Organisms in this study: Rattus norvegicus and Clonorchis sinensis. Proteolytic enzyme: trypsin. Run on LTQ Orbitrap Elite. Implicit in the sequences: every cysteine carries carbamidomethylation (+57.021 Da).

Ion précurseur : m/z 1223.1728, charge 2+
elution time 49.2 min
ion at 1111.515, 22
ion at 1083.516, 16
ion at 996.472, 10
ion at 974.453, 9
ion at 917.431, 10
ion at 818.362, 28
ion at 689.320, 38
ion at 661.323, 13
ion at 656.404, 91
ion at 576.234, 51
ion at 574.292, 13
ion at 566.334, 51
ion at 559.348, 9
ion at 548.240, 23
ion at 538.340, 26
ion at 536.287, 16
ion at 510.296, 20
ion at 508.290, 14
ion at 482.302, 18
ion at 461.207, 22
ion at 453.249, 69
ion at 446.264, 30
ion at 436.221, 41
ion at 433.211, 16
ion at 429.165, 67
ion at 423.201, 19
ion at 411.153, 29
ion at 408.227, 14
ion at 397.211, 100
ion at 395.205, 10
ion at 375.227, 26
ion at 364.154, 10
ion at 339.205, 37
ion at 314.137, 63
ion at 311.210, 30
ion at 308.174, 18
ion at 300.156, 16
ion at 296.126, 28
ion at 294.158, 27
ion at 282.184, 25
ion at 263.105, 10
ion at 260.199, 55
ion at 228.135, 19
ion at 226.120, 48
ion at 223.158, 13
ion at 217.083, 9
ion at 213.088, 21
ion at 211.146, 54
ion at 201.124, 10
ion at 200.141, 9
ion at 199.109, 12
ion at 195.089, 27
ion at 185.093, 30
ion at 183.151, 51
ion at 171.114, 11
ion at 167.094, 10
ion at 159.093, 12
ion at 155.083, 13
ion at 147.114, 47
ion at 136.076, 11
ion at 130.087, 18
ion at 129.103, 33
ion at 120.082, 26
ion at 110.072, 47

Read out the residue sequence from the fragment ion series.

Taking the precursor at m/z 1223.1728 with its charge of 2+, we get a neutral mass of 2444.331 Da.

The y ladder begins at 19.018 (water plus a proton) and is read from the C-terminus:
y1 147.114: +128.096 = K
y2 260.199: +113.085 = L/I
y3 375.227: +115.028 = D
y4 446.264: +71.037 = A
y5 559.348: +113.084 = L/I
y6 656.404: +97.056 = P
Remaining mass between the last y ion and MH+: 1788.93 = residues not identified by this step

With a proton (1.007) as the starting point, the b ladder from the N-terminus reads:
b2 213.088: +212.081 = tentatively D + P, order unknown
b3 314.137: +101.049 = T
b4 429.165: +115.028 = D
b5 576.234: +147.069 = F
b6 689.320: +113.086 = L/I
b7 818.362: +129.042 = E
b8 917.431: +99.069 = V
b9 974.453: +57.022 = G
b10 1111.515: +137.062 = H

Given the precursor mass, the b ion at 1111.515 and the y ion at 656.404 break bonds that are 678.43 apart: residues not identified by this step

From these steps alone: (212.081 Da)TDFLEVGH(678.43 Da)PLADLK. Mass does not tell L from I, so L stands for either.

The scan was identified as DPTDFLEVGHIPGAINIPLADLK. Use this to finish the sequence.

212.081 = DP (calculated 212.080)
678.43 = IPGAINI (calculated 678.406)
The peptide's calculated mass is 2444.295 Da.

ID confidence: near certain
Peak assignments: 147.11 -> y1, 260.20 -> y2, 375.23 -> y3, 446.26 -> y4, 559.35 -> y5, 656.40 -> y6, 213.09 -> b2, 314.14 -> b3, 429.17 -> b4, 576.23 -> b5, 689.32 -> b6, 818.36 -> b7, 917.43 -> b8, 974.45 -> b9, 1111.52 -> b10, 661.32 -> b12 2+, 129.10 -> y1-H2O, 130.09 -> y1-NH3, 296.13 -> b3-H2O, 411.15 -> b4-H2O, 185.09 -> a2, 548.24 -> a5, 1083.52 -> a10, 155.08 -> internal-PG, 167.09 -> internal-GH-CO, 171.11 -> internal-PT-CO, 183.15 -> internal-IP-CO, 195.09 -> internal-GH, 199.11 -> internal-PT, 200.14 -> internal-IN-CO, 211.15 -> internal-IP, 217.08 -> internal-TD, 226.12 -> internal-PGA, 228.14 -> internal-IN, 263.11 -> internal-DF, 282.18 -> internal-PLA, 294.16 -> internal-VGH, 300.16 -> internal-LAD, 308.17 -> internal-GHI, 339.21 -> internal-IPGA, 364.15 -> internal-TDF, 397.21 -> internal-PLAD, 423.20 -> internal-EVGH, 453.25 -> internal-PGAIN, 461.21 -> internal-PTDF, 510.30 -> internal-PLADL, 566.33 -> internal-PGAINI, 574.29 -> internal-PTDFL, 110.07 -> H immonium, 120.08 -> F immonium